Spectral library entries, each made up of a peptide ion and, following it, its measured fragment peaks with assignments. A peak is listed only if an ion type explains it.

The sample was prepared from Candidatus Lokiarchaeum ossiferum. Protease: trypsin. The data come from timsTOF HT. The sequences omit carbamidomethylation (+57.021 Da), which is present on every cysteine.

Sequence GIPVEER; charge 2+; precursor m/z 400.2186
259.091	3	int EE
287.135	2	y2-NH3
304.159	3	y2
315.166	8	y5++
415.193	3	y3-H2O
416.177	2	y3-NH3
433.206	38	y3
514.260	2	y4-H2O
532.272	70	y4
611.309	3	y5-H2O
612.297	1	y5-NH3
629.325	100	y5
Estimated confidence: 95%

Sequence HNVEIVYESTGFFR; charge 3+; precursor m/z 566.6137
214.117	3	int NV
252.111	3	b2
351.177	10	b3
452.226	5	y3-NH3
462.212	3	b4-H2O
480.223	40	b4
492.740	4	b8++
526.274	38	y4
575.297	6	b5-H2O
593.304	100	b5
627.325	51	y5
692.370	95	b6
714.355	73	y6
825.391	10	y7-H2O
826.366	7	y7-NH3
843.399	22	y7
855.437	23	b7
856.438	23	b7 M+1
984.479	3	b8
988.450	9	y8-H2O
1006.463	35	y8
Estimated confidence: 99%

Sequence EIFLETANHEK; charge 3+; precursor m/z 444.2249
215.135	13	a2
243.131	24	b2
258.145	4	y2-H2O
299.649	6	y5++
323.144	8	int ANH
344.184	8	int LET
350.177	6	y6++
372.192	6	b3-H2O
390.204	7	b3
396.192	4	y3-NH3
405.689	51	y7-H2O++
413.214	19	y3
462.233	6	y8-H2O++
471.237	22	y8++
510.227	7	y4-NH3
527.257	45	y4
598.296	40	y5
681.326	6	y6-H2O
682.324	11	y6-NH3
699.341	97	y6
810.374	19	y7-H2O
811.366	10	y7-NH3
828.387	100	y7
941.464	12	y8
Estimated confidence: 99%

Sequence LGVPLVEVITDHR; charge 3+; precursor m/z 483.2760
312.174	51	y2
393.556	65	y10+++
426.227	13	y7-H2O++
427.200	35	y3
528.250	21	y4
589.825	57	y10++
641.337	100	y5
667.866	8	y12++
708.420	12	b7
722.383	20	y6-H2O
740.401	26	y6
869.448	78	y7
968.523	28	y8
Estimated confidence: 99%